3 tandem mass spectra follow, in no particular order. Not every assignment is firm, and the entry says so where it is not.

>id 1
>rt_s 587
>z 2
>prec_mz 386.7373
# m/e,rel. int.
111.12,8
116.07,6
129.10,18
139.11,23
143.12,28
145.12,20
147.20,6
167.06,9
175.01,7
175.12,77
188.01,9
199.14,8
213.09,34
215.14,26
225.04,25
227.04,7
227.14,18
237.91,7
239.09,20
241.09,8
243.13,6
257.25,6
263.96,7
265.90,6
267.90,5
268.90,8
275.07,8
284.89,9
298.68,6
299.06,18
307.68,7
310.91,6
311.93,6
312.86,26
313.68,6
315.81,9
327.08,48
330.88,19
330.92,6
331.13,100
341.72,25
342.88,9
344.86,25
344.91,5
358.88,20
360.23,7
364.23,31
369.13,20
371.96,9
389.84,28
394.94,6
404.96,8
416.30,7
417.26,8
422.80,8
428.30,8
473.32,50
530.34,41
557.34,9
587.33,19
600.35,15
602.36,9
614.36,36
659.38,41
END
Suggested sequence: no confident match

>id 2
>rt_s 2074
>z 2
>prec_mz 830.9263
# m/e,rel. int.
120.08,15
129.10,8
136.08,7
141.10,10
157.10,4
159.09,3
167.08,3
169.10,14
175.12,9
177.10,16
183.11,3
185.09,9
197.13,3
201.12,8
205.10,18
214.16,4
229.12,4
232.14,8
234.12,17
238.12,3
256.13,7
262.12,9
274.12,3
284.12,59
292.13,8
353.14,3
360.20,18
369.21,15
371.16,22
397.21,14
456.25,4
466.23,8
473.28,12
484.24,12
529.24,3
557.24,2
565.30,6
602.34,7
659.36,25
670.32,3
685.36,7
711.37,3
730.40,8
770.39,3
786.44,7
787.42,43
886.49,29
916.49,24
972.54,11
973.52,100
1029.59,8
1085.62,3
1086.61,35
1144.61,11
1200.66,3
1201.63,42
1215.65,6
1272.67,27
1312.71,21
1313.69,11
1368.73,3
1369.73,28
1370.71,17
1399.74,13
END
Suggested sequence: none found

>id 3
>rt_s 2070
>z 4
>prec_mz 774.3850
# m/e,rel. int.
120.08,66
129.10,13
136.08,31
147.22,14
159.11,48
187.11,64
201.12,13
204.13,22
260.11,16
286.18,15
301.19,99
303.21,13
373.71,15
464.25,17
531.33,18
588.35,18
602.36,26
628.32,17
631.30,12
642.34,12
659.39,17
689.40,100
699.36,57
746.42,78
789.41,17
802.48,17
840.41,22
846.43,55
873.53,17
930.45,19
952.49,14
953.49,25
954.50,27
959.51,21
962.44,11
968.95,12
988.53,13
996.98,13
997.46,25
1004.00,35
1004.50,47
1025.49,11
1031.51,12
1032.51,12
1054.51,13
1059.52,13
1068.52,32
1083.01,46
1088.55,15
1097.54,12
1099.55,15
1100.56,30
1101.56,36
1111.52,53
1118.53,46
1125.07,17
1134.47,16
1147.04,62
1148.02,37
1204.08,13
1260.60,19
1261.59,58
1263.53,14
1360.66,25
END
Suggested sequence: no reliable match

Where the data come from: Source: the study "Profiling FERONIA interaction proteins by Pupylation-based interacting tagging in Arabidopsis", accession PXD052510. The sample comes from Arabidopsis thaliana. Anti-FLAG immunoprecipitation of pupylated proteins, SDS-PAGE, in-gel trypsin digestion, C18 tip cleanup; Easy-nLC 1200 C18 42-min gradient, Orbitrap Fusion Lumos DDA, label-free quantification in Proteome Discoverer 2.2. Experimental condition: strain: Col-0; extract: anti-FLAG immunoprecipitation of pupylated proteins. The proteins were cleaved with trypsin. Instrument: Orbitrap Fusion Lumos; fragmentation: HCD.